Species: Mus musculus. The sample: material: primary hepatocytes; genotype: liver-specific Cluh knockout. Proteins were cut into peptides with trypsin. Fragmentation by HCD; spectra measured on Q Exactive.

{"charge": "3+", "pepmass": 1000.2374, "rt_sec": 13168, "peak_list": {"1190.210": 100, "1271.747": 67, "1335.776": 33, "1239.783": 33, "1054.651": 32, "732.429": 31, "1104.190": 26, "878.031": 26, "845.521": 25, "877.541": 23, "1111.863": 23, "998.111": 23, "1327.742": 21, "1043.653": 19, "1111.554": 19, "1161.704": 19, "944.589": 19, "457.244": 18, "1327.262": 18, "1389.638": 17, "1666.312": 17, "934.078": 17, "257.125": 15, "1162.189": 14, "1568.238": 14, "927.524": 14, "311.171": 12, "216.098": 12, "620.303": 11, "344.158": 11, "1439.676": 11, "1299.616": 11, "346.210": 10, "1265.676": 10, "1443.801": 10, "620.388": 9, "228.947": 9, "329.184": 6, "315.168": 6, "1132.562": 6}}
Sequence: LSQQYGDVLQIRIGSTPVVVLSGLNTIK
Estimated probability: 99%
Modified residues: none
Molecular formula: C134H228N36O41
Error: +1.4 ppm
Share of listed intensity explained: 72%
Cleavages seen: 14 of 27
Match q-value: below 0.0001
Order not shown by the fragments: L1-Q3, R12-T16, P17-V18, S22-K28
Fragment assignments:
* 216.098 = internal SQ
* 257.125 = internal QQ
* 311.171 = b3-H2O+
* 329.184 = b3+
* 344.158 = internal SQQ
* 457.244 = b4+
* 620.303 = b5+
* 620.388 = y12++
* 732.429 = y7+
* 845.521 = y8+
* 877.541 = y17++
* 934.078 = y18++
* 944.589 = y9+
* 998.111 = y19++
* 1043.653 = y10+
* 1054.651 = y20++
* 1104.190 = y21++
* 1132.562 = b10+
* 1161.704 = y22++
* 1190.210 = y23++
* 1239.783 = y12+
* 1271.747 = y24++
* 1327.262 = y25-NH3++
* 1335.776 = y25++